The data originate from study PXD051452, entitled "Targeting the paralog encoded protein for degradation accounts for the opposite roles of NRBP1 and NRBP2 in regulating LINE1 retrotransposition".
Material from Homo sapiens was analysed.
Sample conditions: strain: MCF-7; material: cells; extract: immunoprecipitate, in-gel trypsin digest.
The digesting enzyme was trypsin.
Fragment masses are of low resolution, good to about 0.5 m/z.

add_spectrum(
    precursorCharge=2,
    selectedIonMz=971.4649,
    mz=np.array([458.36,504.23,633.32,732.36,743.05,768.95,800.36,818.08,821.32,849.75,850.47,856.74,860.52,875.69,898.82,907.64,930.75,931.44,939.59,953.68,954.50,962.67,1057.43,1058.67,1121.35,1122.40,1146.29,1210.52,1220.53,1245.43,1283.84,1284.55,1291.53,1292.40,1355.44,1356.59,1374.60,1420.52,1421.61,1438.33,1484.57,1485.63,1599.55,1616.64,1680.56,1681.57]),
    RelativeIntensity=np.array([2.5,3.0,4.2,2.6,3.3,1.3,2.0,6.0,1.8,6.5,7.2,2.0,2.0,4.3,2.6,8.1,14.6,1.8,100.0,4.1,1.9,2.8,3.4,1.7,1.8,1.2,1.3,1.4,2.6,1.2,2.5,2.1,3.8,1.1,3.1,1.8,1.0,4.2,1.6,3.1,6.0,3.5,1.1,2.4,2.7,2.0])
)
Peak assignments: 907.64 is y(15)^2+, 849.75 is y(14)^2+, 1484.57 is y(12), 1420.52 is b(12)-18, 633.32 is y(5), 1291.53 is b(11)-18, 1485.63 is y(12) isotope, 743.05 is y(12)^2+, 1355.44 is y(11), 504.23 is y(4), 732.36 is y(6), 458.36 is b(4), 1284.55 is y(10), 860.52 is y(7), 800.36 is y(13)^2+, 1356.59 is y(11) isotope, 821.32 is b(7), 1210.52 is b(10)
Rank 1: KDVDEAYM[+15.9949]NKVELESR
Chance of being right: 99%
Alternative assignments: none
Formula: C81H132N22O31S
Monoisotopic mass: 1940.9150 Da
Mass error: +0.1 ppm
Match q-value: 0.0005
Taxon: Homo sapiens
Precursor neutral mass: 1940.915 Da
Order not fixed by the main ion series: M8-N9, L13-R16